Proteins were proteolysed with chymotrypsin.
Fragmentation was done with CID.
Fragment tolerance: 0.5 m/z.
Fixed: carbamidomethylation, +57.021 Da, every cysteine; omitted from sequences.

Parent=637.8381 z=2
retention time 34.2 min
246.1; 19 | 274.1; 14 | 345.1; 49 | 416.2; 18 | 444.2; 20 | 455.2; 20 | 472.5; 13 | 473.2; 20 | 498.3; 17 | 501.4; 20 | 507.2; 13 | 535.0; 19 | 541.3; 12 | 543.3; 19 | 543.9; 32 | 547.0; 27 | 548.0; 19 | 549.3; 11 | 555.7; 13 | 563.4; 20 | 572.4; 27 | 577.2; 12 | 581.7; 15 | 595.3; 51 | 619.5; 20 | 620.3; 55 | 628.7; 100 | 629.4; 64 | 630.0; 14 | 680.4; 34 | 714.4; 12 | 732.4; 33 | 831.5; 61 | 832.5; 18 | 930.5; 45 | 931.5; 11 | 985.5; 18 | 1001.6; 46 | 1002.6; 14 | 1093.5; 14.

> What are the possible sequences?
1. CLAVVHPHATGL, 0.99

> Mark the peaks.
[(246.1, "a2"), (274.1, "b2"), (345.1, "b3"), (416.2, "a4 or y8 2+"), (444.2, "b4"), (498.3, "y5"), (501.4, "y10 2+"), (543.3, "b5"), (543.9, "b10 2+"), (572.4, "b11 2+"), (595.3, "y6"), (628.7, "precursor-H2O 2+"), (680.4, "b6"), (714.4, "y7-H2O"), (732.4, "y7"), (831.5, "y8"), (832.5, "y8 isotope"), (930.5, "y9"), (931.5, "y9 isotope"), (985.5, "b9"), (1001.6, "y10"), (1002.6, "y10 isotope")]